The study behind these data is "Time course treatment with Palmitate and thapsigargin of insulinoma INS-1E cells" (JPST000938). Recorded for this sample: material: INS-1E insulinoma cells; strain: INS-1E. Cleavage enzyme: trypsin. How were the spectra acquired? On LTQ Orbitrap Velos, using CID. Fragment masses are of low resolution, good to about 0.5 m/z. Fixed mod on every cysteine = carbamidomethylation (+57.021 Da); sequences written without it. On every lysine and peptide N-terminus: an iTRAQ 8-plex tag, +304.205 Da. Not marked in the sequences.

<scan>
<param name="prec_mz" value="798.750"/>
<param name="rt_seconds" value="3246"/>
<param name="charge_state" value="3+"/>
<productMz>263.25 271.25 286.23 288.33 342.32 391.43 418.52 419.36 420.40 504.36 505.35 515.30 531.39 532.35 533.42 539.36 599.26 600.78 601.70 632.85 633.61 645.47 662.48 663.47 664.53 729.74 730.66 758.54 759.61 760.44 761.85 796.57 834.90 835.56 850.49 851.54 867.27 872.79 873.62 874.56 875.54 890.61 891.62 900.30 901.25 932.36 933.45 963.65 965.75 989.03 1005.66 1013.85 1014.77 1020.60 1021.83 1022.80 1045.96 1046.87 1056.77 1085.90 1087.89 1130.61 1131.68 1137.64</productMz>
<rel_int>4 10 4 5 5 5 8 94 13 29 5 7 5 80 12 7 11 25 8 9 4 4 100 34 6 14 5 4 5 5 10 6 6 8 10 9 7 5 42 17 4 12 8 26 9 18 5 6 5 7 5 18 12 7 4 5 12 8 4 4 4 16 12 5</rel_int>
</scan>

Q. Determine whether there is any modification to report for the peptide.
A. Yes, oxidation on M9.

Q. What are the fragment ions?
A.
- y2 +IR, 288.33
- y5 +FNL, 662.48
- y7 +LD, 890.61
- y10²⁺ +M[Oxidation]AR, 632.85
- y13²⁺ +AAD, 761.85
- b1 +N, 419.36
- b2 +I, 532.35
- b4 +PE, 758.54
- b5 +D, 873.62
- b8 +AAD, 1130.61
- y2-NH3, 271.25
- y5-NH3, 645.47
- y6-NH3, 760.44
- a1, 391.43
- a2, 504.36
- b1+i, 420.40
- b2+i, 533.42
- y5+i, 663.47
- b5+i, 874.56
- y7+i, 891.62
- b8+i, 1131.68

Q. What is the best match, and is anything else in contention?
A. NIPEDAADM[Oxidation]ARLDFNLIR
Estimated confidence: high

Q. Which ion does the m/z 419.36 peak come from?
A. The peak at m/z 419.36 is assigned to b1, which represents the first residue (N), charge 1+.

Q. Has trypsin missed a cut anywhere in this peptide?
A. Yes, 1; the enzyme did not cut after R11.

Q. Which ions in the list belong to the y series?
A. y2, y5, y7, y10 and y13.